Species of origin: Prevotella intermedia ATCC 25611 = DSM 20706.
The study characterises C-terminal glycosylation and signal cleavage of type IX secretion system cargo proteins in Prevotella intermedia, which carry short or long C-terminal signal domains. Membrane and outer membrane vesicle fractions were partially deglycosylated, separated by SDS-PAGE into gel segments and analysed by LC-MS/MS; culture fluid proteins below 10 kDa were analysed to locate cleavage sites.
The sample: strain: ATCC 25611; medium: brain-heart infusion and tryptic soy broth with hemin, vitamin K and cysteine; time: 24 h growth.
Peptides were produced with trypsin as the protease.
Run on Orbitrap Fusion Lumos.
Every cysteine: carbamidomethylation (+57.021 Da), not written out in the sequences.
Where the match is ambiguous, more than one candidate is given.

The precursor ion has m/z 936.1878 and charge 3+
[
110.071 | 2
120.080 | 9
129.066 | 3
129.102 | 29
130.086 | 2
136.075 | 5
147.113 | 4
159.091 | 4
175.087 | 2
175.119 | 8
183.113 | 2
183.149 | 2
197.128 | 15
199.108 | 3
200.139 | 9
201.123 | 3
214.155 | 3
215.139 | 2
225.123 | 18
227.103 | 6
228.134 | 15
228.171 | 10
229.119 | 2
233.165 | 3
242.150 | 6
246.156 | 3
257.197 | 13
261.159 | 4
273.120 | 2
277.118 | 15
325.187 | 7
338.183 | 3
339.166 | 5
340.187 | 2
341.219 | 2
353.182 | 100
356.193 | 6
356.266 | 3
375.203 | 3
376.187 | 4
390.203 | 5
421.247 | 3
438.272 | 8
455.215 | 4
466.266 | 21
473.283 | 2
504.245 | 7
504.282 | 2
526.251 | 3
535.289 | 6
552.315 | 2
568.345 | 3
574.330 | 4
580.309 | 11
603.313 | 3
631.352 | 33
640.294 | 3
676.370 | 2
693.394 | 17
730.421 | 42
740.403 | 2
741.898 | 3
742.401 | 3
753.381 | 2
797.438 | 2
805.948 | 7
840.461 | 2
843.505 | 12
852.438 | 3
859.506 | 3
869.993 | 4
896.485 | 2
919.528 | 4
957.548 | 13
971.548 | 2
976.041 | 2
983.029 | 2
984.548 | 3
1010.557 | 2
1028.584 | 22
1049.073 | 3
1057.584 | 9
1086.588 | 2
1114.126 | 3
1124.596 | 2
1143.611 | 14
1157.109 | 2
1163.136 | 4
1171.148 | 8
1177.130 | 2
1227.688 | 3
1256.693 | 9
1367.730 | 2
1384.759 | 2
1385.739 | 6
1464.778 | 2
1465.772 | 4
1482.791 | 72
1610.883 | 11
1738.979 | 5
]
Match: [-18.0106]-EIQINIFEVKKPELDANIVGTNIAR - more likely than not, 75%
Neutral mass: 2805.542 Da
Assigned peaks: 175.119 -> y1 | 246.156 -> y2 | 473.283 -> y4 | 574.330 -> y5 | 631.352 -> y6 | 730.421 -> y7 | 843.505 -> y8 | 957.548 -> y9 | 1028.584 -> y10 | 1143.611 -> y11 | 1256.693 -> y12 | 1385.739 -> y13 | 1482.791 -> y14 | 741.898 -> y14 2+ | 1610.883 -> y15 | 805.948 -> y15 2+ | 1738.979 -> y16 | 869.993 -> y16 2+ | 919.528 -> y17 2+ | 1057.584 -> y19 2+ | 1114.126 -> y20 2+ | 1171.148 -> y21 2+ | 1227.688 -> y22 2+ | 225.123 -> b2 | 353.182 -> b3 | 466.266 -> b4 | 580.309 -> b5 | 693.394 -> b6 | 840.461 -> b7 | 1367.730 -> y13-H2O | 1464.778 -> y14-H2O | 1465.772 -> y14-NH3 | 797.438 -> y15-NH3 2+ | 1049.073 -> y19-NH3 2+ | 676.370 -> b6-NH3 | 197.128 -> a2 | 325.187 -> a3 | 438.272 -> a4 | 552.315 -> a5 | 199.108 -> internal PE-CO | 200.139 -> internal IN-CO | 201.123 -> internal EV-CO | 214.155 -> internal IQ-CO | 227.103 -> internal PE | 228.134 -> internal IN | 228.171 -> internal VK | 229.119 -> internal EV | 233.165 -> internal IF-CO | 242.150 -> internal IQ | 257.197 -> internal KK | 261.159 -> internal IF | 273.120 -> internal GTN | 277.118 -> internal FE | 340.187 -> internal PEL | 341.219 -> internal INI | 356.193 -> internal QIN | 356.266 -> internal VKK | 375.203 -> internal NIF | 376.187 -> internal FEV | 390.203 -> internal IFE | 455.215 -> internal PELD | 504.245 -> internal NIFE | 504.282 -> internal FEVK | 526.251 -> internal PELDA | 640.294 -> internal PELDAN | 120.080 -> imm(F) | 742.401 -> y14 2+ 13C